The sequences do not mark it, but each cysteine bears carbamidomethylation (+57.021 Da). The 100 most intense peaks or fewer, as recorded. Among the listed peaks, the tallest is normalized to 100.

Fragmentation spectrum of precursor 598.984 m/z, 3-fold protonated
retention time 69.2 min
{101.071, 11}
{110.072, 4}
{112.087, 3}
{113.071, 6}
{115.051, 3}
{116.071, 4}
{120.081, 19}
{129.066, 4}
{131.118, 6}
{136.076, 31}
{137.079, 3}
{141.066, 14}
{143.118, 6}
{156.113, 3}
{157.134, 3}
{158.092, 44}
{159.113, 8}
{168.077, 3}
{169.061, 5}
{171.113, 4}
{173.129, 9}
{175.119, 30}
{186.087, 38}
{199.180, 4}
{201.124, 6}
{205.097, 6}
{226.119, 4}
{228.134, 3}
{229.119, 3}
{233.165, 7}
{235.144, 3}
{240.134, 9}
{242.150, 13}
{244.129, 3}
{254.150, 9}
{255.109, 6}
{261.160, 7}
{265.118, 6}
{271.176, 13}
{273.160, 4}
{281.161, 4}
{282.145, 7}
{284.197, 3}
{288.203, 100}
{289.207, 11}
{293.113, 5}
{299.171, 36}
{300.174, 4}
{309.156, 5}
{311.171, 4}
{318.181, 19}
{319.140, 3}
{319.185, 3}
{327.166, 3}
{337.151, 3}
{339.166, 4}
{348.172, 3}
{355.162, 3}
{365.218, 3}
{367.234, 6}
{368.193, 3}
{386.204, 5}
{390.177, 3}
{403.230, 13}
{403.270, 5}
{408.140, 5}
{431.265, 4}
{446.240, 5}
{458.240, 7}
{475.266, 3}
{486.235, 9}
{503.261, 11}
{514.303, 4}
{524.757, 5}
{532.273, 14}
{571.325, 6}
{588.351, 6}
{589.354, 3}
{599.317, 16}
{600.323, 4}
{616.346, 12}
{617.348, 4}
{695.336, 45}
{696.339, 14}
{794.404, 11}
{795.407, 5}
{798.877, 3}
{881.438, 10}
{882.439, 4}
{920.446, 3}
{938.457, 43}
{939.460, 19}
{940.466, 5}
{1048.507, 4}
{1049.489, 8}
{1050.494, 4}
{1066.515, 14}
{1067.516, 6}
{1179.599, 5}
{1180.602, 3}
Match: NALFGIIQGSVYEDLR
Certainty: 0.99
Other candidates: -
Cleavages seen: 14 of 15 | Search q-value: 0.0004 | Source protein: Queuine tRNA-ribosyltransferase (tgt, P0A849) | Location: 180-195 | Measured neutral mass: 1793.930 Da | Residues the ladder does not order: N1-A2
Matched peaks: y1 at 175.12; y2 at 288.20; y3 at 403.23; y4 at 532.27; y5 at 695.34; y5^2 at 348.17; y6 at 794.40; y7 at 881.44; y8 at 938.46; y9 at 1066.52; y10 at 1179.60; b2 at 186.09; b3 at 299.17; b4 at 446.24; b5 at 503.26; b6 at 616.35; y3-NH3 at 386.20; y5-H2O^2 at 339.17; y8-H2O at 920.45; y9-H2O at 1048.51; y9-NH3 at 1049.49; y9-H2O^2 at 524.76; b2-H2O at 168.08; b2-NH3 at 169.06; b3-H2O at 281.16; b3-NH3 at 282.15; b5-NH3 at 486.24; a2 at 158.09; a3 at 271.18; a5 at 475.27; a6 at 588.35; internal GI-CO at 143.12; internal GI at 171.11; internal DL-CO at 201.12; internal FG at 205.10; internal GSV-H2O at 226.12; internal DL at 229.12; internal LF-CO at 233.17; internal IQ at 242.15; internal GSV at 244.13; internal LF at 261.16; internal YE-CO at 265.12; internal GII at 284.20; internal YE at 293.11; internal LFG at 318.18; internal YED at 408.14; internal LFGI at 431.27; imm(Q) at 101.07; imm(R-NH3) at 112.09; imm(F) at 120.08; imm(Y) at 136.08; imm(Y) isotope at 137.08; y2 isotope at 289.21; b3 isotope at 300.17; internal LFG isotope at 319.19; a6 isotope at 589.35; b6 isotope at 617.35; y5 isotope at 696.34; y6 isotope at 795.41; y7 isotope at 882.44; y8 isotope at 939.46; y8 2nd isotope at 940.47; y9-NH3 isotope at 1050.49; y9 isotope at 1067.52; y10 isotope at 1180.60

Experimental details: Taxon: Escherichia coli. E. coli K-12 lysate SEC-fractionated, crosslinked with DSS, pooled, reduced/alkylated, LysC/trypsin digested, SCX and hSAX fractionated; nano-RP C18 50 cm LC, Q Exactive HF (or Fusion Lumos), top10 stepped-HCD, precursors z=3-6. The sample: strain: K-12 BW25113; material: cell lysate (soluble high molecular weight proteome); treatment: crosslinked with disuccinimidyl suberate; extract: SEC fractions pooled, SCX and hSAX fractionation; fraction: SCX 18, hSAX 10. Protease for the digest: trypsin.